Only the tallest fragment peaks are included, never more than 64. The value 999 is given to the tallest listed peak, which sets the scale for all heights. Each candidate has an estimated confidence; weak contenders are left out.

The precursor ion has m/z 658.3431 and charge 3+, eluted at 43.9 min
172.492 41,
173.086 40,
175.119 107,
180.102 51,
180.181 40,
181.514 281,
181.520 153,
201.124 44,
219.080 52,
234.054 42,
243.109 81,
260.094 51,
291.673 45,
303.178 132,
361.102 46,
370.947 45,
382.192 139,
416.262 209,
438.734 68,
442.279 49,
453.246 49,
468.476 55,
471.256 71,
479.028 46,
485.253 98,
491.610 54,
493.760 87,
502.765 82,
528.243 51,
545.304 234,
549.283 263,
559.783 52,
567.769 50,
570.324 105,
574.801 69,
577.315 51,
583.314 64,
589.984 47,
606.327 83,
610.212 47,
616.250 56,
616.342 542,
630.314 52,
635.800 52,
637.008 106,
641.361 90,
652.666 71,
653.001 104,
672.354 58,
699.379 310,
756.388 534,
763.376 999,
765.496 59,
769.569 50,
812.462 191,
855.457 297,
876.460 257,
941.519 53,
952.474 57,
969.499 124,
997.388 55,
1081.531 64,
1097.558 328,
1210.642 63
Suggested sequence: KLNDVADVNQIM[+15.9949]AEIQR [99%]
Elemental formula: C82H141N25O29S | Mass error: +1.4 ppm | Intensity explained: 74% | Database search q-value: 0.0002 | Measured neutral mass: 1972.007 Da
Fragment assignments:
172.492 41 none,
173.086 40 none,
175.119 107 y1,
180.102 51 none,
180.181 40 none,
181.514 281 none,
181.520 153 none,
201.124 44 none,
219.080 52 internal-M[+15.9949]A,
234.054 42 none,
243.109 81 internal-NQ,
260.094 51 none,
291.673 45 none,
303.178 132 y2,
361.102 46 none,
370.947 45 none,
382.192 139 y6++,
416.262 209 y3,
438.734 68 y7++,
442.279 49 none,
453.246 49 b4-H2O,
468.476 55 none,
471.256 71 b4,
479.028 46 none,
485.253 98 b9++,
491.610 54 none,
493.760 87 y8-H2O++,
502.765 82 y8++,
528.243 51 none,
545.304 234 y4,
549.283 263 b10++,
559.783 52 y9++,
567.769 50 none,
570.324 105 b5,
574.801 69 none,
577.315 51 none,
583.314 64 none,
589.984 47 none,
606.327 83 none,
610.212 47 none,
616.250 56 none,
616.342 542 y5,
630.314 52 none,
635.800 52 none,
637.008 106 parent-CH4SO+++,
641.361 90 b6,
652.666 71 parent-NH3+++,
653.001 104 parent-NH3+++ isotope,
672.354 58 none,
699.379 310 y6-CH4SO,
756.388 534 b7,
763.376 999 y6,
765.496 59 none,
769.569 50 none,
812.462 191 y7-CH4SO,
855.457 297 b8,
876.460 257 y7,
941.519 53 none,
952.474 57 b9-NH3,
969.499 124 b9,
997.388 55 none,
1081.531 64 none,
1097.558 328 b10,
1210.642 63 b11

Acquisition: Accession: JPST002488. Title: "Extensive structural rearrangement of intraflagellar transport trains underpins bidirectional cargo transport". Sample source (organism): Chlamydomonas reinhardtii. Sample details: strain: CC-4422 (dhc1b-3, mt+); genotype: dhc1b-3 temperature-sensitive dynein-2 heavy chain mutant; material: cilia; treatment: 34 °C for 10 hours, in situ DSSO cross-linking; medium: Tris-acetate-phosphate (TAP); extract: DSSO cross-linked peptides, size exclusion chromatography fraction; fraction: SEC C4. The proteins were cleaved with trypsin. The measurements were made on Orbitrap Eclipse.